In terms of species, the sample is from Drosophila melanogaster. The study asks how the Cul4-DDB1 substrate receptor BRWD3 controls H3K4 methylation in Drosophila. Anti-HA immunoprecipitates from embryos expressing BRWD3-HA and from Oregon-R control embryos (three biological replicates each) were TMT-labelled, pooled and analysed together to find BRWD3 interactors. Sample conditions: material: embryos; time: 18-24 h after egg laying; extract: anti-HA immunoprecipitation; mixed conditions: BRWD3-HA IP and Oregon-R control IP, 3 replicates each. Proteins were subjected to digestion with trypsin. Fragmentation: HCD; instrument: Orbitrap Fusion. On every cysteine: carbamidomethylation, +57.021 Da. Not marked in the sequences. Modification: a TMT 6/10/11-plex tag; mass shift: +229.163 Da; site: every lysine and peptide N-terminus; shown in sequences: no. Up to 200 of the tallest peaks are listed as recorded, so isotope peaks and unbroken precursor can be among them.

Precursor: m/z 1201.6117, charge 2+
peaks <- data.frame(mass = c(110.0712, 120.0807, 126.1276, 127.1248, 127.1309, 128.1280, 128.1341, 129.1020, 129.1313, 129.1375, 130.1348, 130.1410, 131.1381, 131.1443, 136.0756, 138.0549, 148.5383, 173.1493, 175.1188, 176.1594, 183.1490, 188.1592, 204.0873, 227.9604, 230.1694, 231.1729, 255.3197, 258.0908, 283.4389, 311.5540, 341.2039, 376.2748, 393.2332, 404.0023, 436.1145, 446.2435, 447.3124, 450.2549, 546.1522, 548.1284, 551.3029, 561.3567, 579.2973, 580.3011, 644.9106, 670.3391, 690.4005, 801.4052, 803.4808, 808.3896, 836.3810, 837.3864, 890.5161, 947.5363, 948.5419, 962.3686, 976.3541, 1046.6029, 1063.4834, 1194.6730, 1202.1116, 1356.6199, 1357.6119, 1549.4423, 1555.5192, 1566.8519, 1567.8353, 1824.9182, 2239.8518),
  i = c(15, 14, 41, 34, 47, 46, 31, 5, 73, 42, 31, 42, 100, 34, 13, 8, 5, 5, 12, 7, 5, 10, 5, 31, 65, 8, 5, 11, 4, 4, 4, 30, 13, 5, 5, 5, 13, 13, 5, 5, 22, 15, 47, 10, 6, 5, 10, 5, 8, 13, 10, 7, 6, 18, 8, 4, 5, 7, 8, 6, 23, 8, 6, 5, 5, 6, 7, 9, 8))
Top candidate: YGEPCPEFFVGSLENAK [firm]
Modifications: only the fixed ones
Error: +2.4 ppm
Intensity explained: 79%
Observed mass: 2401.209 Da
Fragment matches:
  131.1381 tag reporter
  129.1313 tag reporter
  230.1694 whole tag
  579.2973 b3
  127.1309 tag reporter
  128.1280 tag reporter
  130.1410 tag reporter
  129.1375 tag reporter
  126.1276 tag reporter
  131.1443 tag reporter
  127.1248 tag reporter
  130.1348 tag reporter
  128.1341 tag reporter
  376.2748 y1
  551.3029 a3
  947.5363 y7
  561.3567 y3
  120.0807 Imm-F
  447.3124 y2
  450.2549 b2
  808.3896 a5
  393.2332 b1
  136.0756 Imm-Y
  258.0908 int PC
  580.3011 b3 13C
  836.3810 b5
  690.4005 y4
  1356.6199 b9
  948.5419 y7 13C
  231.1729 whole tag 13C
  803.4808 y5
  1046.6029 y8
  837.3864 b5 13C
  1357.6119 b9 13C
  890.5161 y6
  1566.8519 y12